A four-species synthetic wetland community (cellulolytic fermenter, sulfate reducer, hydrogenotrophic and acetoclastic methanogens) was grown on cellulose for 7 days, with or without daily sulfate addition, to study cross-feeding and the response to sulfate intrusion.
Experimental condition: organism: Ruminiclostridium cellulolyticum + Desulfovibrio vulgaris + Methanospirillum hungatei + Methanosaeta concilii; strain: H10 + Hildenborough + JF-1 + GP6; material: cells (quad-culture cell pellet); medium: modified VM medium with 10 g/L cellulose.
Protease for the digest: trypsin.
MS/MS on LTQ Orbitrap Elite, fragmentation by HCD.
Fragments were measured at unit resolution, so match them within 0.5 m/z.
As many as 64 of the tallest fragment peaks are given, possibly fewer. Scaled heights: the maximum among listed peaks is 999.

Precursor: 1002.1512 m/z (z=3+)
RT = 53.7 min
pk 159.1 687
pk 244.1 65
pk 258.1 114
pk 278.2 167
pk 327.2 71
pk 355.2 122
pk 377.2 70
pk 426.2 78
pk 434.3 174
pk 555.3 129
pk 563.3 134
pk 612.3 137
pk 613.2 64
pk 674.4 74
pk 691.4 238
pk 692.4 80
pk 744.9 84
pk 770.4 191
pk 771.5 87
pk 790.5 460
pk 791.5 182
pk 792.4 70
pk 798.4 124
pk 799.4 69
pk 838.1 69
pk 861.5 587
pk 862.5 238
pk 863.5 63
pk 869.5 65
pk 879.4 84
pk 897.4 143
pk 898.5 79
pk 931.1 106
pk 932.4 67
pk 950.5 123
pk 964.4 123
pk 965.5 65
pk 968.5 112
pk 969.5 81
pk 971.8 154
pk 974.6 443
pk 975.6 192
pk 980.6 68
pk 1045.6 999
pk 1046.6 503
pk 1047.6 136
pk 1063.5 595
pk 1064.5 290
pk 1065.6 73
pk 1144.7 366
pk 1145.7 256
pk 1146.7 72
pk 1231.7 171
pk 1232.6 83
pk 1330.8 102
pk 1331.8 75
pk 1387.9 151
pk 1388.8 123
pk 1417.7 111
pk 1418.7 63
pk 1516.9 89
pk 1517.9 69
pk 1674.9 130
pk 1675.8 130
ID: IASFDDADEVPAWAEGWVALAVQEGVMK
Confidence: almost certain, 99%
Explained intensity: 79% | Residues whose order the peaks leave open: I1-E9, P11-A12, M27-K28
Peak assignments:
m/z 1045.6: y10
m/z 159.1: imm W
m/z 1063.5: b10
m/z 861.5: y8
m/z 1046.6: y10 isotope
m/z 790.5: y7
m/z 974.6: y9
m/z 1144.7: y11
m/z 1064.5: b10 isotope
m/z 1145.7: y11 isotope
m/z 691.4: y6
m/z 862.5: y8 isotope
m/z 975.6: y9 isotope
m/z 791.5: y7 isotope
m/z 434.3: y4
m/z 1231.7: b12
m/z 278.2: y2
m/z 971.8: y18++ or b18-H2O++
m/z 1387.9: y13
m/z 563.3: y5
m/z 1674.9: b16
m/z 1675.8: b16 isotope
m/z 1388.8: y13 isotope
m/z 964.4: b9
m/z 1417.7: b13
m/z 931.1: b17++
m/z 1330.8: y12
m/z 1516.9: y14
m/z 744.9: b14++
m/z 1232.6: b12 isotope
m/z 692.4: y6 isotope
m/z 1331.8: y12 isotope
m/z 674.4: y6-NH3
m/z 377.2: y3
m/z 838.1: b16++
m/z 1517.9: y14 isotope
m/z 980.6: b18++
m/z 244.1: a3
m/z 965.5: b9 isotope
m/z 1418.7: b13 isotope